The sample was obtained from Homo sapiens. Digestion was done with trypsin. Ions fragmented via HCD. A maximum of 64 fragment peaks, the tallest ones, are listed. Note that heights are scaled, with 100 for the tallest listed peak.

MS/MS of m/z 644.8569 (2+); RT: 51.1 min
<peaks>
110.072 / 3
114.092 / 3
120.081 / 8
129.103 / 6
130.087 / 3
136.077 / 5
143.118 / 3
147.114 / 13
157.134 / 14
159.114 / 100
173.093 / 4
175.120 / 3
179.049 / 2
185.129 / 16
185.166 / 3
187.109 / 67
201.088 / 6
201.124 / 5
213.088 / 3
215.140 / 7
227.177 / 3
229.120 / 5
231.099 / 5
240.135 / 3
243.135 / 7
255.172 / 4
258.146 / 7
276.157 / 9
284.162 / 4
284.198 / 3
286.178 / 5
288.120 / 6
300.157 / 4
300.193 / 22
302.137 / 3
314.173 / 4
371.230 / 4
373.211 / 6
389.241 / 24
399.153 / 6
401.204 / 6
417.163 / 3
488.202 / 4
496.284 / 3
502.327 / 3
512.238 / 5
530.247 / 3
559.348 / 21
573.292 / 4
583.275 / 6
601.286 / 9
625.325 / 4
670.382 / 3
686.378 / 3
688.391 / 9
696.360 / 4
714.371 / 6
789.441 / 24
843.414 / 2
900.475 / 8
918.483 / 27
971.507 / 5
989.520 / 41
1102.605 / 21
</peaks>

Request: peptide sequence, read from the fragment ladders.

With m/z 644.8569 and charge 2+, the precursor has a neutral mass of 1287.699 Da.

From the C-terminus, the y series, with water plus one proton (19.018) as its origin:
y1 147.114: +128.096 = K
y2 276.157: +129.043 = a gap consistent with E
y3 389.241: +113.084 = L/I
y4 502.327: +113.086 = L/I
y5 559.348: +57.021 = G
y6 688.391: +129.043 = E
y7 789.441: +101.050 = T
y8 918.483: +129.042 = E
y9 989.520: +71.037 = A
y10 1102.605: +113.085 = L/I
Whole peptide (MH+) minus the last y ion: 186.10 = a gap, perhaps S + V

b-ion series, N-terminus onward, starting at 1.007 (a proton):
b2 187.109: +186.102 = a gap, perhaps S + V
b3 300.193: +113.084 = L/I
b4 371.230: +71.037 = A
b ion 900.475: +529.245 = an unassigned stretch
Between the last b ion and the whole peptide (MH+ - H2O): 370.22 = an unassigned stretch

Putting the steps together: [gap 186.102]LAETEGLL[gap 129.043]K. This is not a full sequence. Leu and Ile weigh the same, so both are written L.

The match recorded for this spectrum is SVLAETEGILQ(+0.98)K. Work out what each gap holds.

SV weighs 186.100, for the gap of 186.102.
Q(+0.98) weighs 129.043, for the gap of 129.043.
The whole peptide comes to 1287.692 Da, against 1287.699 measured.

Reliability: 0.99
Labelled peaks: a2 (159.114) | b2 (187.109) | y9 (989.520) | y8 (918.483) | y7 (789.441) | y3 (389.241) | b3 (300.193) | y10 (1102.605) | y5 (559.348) | internal LA (185.129) | internal LA-CO (157.134) | y1 (147.114) | y6 (688.391) | y2 (276.157) | b9 (900.475) | y2-H2O (258.146) | internal LQ(+0.98) (243.135) | internal LQ(+0.98)-CO (215.140) | y1-H2O (129.103) | internal AE (201.088) | internal TEGI (401.204) | internal TEG (288.120) | y9-H2O (971.507) | internal ET (231.099) | internal EGI (300.157) | internal LAE (314.173) | b4 (371.230) | internal AE-CO (173.093) | internal ET-H2O (213.088) | internal VLA (284.198) | y4 (502.327) | y1-NH3 (130.087) | internal ETEG (417.163) | internal IL (227.177) | y6-H2O (670.382) | internal AET (302.137)